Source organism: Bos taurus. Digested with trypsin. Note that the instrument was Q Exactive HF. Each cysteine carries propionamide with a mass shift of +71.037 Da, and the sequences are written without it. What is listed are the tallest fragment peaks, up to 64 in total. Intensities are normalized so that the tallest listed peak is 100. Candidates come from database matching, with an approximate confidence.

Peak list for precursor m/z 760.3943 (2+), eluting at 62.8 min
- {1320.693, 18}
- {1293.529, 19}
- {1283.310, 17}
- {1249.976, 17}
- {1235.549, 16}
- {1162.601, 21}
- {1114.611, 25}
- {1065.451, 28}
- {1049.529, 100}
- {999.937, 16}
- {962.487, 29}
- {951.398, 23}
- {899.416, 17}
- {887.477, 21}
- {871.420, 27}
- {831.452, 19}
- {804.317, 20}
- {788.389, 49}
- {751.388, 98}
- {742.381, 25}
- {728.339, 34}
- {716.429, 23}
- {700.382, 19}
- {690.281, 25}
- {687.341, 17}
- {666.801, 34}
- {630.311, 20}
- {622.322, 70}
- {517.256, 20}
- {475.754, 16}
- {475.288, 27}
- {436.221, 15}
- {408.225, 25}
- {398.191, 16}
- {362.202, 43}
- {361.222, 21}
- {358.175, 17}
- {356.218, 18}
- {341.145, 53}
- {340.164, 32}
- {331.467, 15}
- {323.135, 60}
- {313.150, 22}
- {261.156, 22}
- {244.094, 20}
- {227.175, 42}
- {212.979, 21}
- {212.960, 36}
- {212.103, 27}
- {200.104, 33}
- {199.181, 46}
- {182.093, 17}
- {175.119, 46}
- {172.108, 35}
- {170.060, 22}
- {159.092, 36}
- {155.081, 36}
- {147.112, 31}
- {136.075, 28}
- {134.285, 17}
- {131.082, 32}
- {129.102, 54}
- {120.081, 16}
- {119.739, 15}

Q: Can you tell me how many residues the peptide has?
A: 14 residues.

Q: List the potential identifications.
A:
1. QAGTISMDLQLTNK	99%

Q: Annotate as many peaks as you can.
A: y1 +K at 147.112, y2 +N at 261.156, y3 +T at 362.202, y4 +L at 475.288, y6 +LQ at 716.429, y7 +D at 831.452, y8 +M at 962.487, y9 +S at 1049.529, y10 +I at 1162.601, y12 +GT at 1320.693, b2 +QA at 200.104, b4 +GT at 358.175, y1-H2O at 129.102, b2-H2O at 182.093, b4-H2O at 340.164, b4-NH3 at 341.145, b9-H2O at 899.416, a2 at 172.108, p-H2O(2+) at 751.388
Likely co-fragmented peptide: WPNWM[Oxidation]TGGPDSVR, charge 2, m/z 759.84; its peaks: y1 at 175.119, y3 at 361.222, y7 at 687.341, y8 at 788.389, y11 at 1235.549